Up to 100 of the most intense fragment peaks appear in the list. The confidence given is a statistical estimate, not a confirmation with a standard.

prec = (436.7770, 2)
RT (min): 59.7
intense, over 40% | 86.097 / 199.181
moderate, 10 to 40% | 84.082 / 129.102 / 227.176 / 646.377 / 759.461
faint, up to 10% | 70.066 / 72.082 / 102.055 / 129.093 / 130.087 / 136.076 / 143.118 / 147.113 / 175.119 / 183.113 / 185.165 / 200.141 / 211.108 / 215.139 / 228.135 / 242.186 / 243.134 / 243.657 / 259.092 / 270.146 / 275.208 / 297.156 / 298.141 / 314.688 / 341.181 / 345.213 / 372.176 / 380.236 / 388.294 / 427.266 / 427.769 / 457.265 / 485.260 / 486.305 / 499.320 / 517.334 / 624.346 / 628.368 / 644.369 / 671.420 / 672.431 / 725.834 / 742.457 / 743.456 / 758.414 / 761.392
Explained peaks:
m/z 84.08: imm. K-NH3
m/z 86.10: imm. L/I
m/z 102.06: imm. E
m/z 129.10: y1-H2O
m/z 130.09: y1-NH3
m/z 147.11: y1
m/z 199.18: a2
m/z 215.14: int. LE-CO
m/z 227.18: b2
m/z 242.19: int. IK
m/z 243.13: int. LE
m/z 259.09: int. EE
m/z 275.21: y2
m/z 314.69: y5-H2O^2+
m/z 372.18: int. LEE
m/z 380.24: y6^2+
m/z 388.29: y3
m/z 427.77: p-H2O^2+
m/z 457.27: a4
m/z 485.26: b4
m/z 499.32: y4-H2O
m/z 517.33: y4
m/z 628.37: y5-H2O
m/z 646.38: y5
m/z 759.46: y6
ID: LLEEIKK (prob. 99%)
Modified residues: none; Precursor mass error: +1.8 ppm; Backbone bonds with an ion: 6 of 6; Protein: Nucleolar protein 58 (NOP58, Q12499); Location: 75-81; Precursor neutral mass: 871.539 Da; Stretches of unproven order: none

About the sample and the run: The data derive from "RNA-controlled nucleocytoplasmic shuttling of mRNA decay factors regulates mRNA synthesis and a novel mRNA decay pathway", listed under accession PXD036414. The sample under study is from Saccharomyces cerevisiae. Protein cleavage by trypsin. Acquisition details: instrument Q Exactive, fragmentation HCD.